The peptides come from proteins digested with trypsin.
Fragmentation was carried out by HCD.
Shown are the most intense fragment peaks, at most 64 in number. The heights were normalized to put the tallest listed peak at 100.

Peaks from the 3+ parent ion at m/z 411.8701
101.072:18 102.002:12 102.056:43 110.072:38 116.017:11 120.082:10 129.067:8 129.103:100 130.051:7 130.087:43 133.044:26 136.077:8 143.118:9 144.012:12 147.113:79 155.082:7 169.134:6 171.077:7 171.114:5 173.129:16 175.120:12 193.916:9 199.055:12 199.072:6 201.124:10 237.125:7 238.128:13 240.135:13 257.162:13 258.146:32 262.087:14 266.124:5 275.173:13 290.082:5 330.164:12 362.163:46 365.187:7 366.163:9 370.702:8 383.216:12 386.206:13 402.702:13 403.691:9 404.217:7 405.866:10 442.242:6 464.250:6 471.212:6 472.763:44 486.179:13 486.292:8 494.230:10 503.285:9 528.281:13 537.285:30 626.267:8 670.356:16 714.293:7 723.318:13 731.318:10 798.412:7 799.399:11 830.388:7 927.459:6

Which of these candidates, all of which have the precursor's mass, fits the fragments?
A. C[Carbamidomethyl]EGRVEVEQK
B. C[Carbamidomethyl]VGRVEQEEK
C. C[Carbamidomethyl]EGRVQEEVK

A fits best.

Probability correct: 0.99
Ion assignments:
y1	147.113
y2	275.173
y3	404.217
y4	503.285
y8++	472.763
y9++	537.285
b2	290.082
b6	731.318
b6++	366.163
b7	830.388
y1-H2O	129.103
y1-NH3	130.087
y2-H2O	257.162
y2-NH3	258.146
y3-H2O	386.206
y8-NH3++	464.250
y9-H2O++	528.281
b4-NH3	486.179
b6-NH3	714.293
b8-H2O++	471.212
a1	133.044
a2	262.087
precursor-H2O+++	405.866
internal EGRV	442.242
Imm-Q	101.072
Imm-E	102.056